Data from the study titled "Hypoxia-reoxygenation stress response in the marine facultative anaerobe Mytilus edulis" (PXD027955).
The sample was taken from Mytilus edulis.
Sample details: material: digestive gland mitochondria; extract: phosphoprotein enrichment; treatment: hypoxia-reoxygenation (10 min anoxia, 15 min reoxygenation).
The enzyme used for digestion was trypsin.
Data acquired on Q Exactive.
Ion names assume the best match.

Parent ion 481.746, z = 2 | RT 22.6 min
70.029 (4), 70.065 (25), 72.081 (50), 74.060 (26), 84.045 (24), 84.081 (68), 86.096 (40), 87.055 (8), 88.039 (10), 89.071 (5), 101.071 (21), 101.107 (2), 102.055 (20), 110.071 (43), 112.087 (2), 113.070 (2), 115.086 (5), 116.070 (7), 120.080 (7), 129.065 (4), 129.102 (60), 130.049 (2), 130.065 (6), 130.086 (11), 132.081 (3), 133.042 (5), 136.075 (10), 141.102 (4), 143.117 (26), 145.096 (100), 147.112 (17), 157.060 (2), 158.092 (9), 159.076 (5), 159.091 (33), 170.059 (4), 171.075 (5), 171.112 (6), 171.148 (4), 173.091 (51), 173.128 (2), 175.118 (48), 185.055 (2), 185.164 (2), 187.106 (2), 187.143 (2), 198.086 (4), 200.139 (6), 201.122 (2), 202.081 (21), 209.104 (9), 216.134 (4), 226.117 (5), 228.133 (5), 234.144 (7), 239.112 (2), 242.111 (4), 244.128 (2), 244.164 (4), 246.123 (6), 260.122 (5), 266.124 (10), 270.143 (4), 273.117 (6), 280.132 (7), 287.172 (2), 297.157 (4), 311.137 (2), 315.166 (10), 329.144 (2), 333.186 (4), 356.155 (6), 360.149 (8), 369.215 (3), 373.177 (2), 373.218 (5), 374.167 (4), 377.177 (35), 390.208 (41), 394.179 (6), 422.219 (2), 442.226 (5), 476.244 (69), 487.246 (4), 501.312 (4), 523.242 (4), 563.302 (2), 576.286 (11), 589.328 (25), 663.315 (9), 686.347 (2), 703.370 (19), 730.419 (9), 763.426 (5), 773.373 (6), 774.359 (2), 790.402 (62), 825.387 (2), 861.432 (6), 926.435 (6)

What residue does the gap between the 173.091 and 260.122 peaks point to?
Gap of 87.031 observed, consistent with residue mass 87.032 for serine (S).

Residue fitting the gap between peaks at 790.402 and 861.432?
The peaks are 71.030 apart, matching alanine (A) with residue mass 71.037.

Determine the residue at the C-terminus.
R, that is, arginine.

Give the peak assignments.
y1 +R 175.118 | y3 +SD 377.177 | y4 +V 476.244 | y5 +I 589.328 | y6 +N 703.370 | y7 +S 790.402 | y8 +A 861.432 | b2 +TA 173.091 | b3 +S 260.122 | b4 +N 374.167 | b5 +I 487.246 | y1-NH3 158.092 | y2-NH3 273.117 | y3-NH3 360.149 | y6-NH3 686.347 | y7-NH3 773.373 | y8-H2O²⁺ 422.219 | b3-H2O 242.111 | b4-H2O 356.155 | a1 74.060 | a2 145.096 | internal AS 159.076 | internal VS 187.106 | internal NI-CO 200.139 | internal SN 202.081 | internal NI 228.133 | internal SNI-H2O 297.157 | internal SNI 315.166 | immonium V 72.081 | immonium L/I 86.096 | immonium N 87.055 | immonium D 88.039 | immonium R-NH3 112.087

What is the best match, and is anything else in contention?
TASNIVSDR [99%]

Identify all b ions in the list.
b2, b3, b4 and b5.

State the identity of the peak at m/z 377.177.
The annotation at m/z 377.177 is y3, which stands for the last 3 residues (SDR), charge 1+.

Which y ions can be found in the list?
y1, y3, y4, y5, y6, y7 and y8.